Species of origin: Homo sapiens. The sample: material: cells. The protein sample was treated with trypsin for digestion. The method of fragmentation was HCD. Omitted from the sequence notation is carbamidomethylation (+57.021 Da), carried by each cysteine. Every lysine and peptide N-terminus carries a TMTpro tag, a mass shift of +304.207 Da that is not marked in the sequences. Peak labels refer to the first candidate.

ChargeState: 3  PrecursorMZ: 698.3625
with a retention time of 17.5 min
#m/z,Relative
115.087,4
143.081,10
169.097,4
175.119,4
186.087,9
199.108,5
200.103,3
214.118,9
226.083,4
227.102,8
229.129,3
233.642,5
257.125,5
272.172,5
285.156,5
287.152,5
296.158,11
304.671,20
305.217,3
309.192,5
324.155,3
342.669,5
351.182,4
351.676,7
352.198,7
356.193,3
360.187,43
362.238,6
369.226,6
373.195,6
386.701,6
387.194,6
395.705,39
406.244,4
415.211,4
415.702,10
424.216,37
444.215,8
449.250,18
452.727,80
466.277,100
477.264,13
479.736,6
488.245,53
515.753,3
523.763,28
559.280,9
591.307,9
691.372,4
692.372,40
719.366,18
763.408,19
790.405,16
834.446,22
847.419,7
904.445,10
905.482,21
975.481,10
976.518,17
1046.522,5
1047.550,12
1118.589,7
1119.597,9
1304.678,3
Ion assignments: 175.119 = y1 +R, 272.172 = y2 +P, 369.226 = y3 +P, 466.277 = y4 +P, 233.642 = y4++, 692.372 = y6 +PE, 763.408 = y7 +A, 834.446 = y8 +A, 905.482 = y9 +A, 976.518 = y10 +A, 1047.550 = y11 +A, 1118.589 = y12 +A, 362.238 = b1 +G, 477.264 = b2 +D, 591.307 = b3 +N, 719.366 = b4 +Q, 790.405 = b5 +A, 847.419 = b6 +G, 904.445 = b7 +G, 975.481 = b8 +A, 1046.522 = b9 +A, 352.198 = y3-NH3, 449.250 = y4-NH3, 691.372 = a4, 115.087 = internal-AA-CO, 143.081 = internal-AA, 169.097 = internal-AP, 186.087 = internal-AGG, 199.108 = internal-PE-CO, 200.103 = internal-QA, 214.118 = internal-AAA, 227.102 = internal-PE, 257.125 = internal-QAG, 285.156 = internal-AAAA, 324.155 = internal-PEP, 1119.597 = y12 13C
Call: GDNQAGGAAAAAAAPEPPPR
Conf.: near certain, 99%
Elemental formula: C82[13C]7H142N26[15N]2O30
Monoisotopic mass: 2092.0622 Da
Error: +1.6 ppm
Share of listed intensity explained: 52%
Bond coverage: 18 of 19
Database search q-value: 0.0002
Source protein: Insulin receptor substrate 4 (IRS4, O14654)
Position in protein: 1199-1218
Taxon: Homo sapiens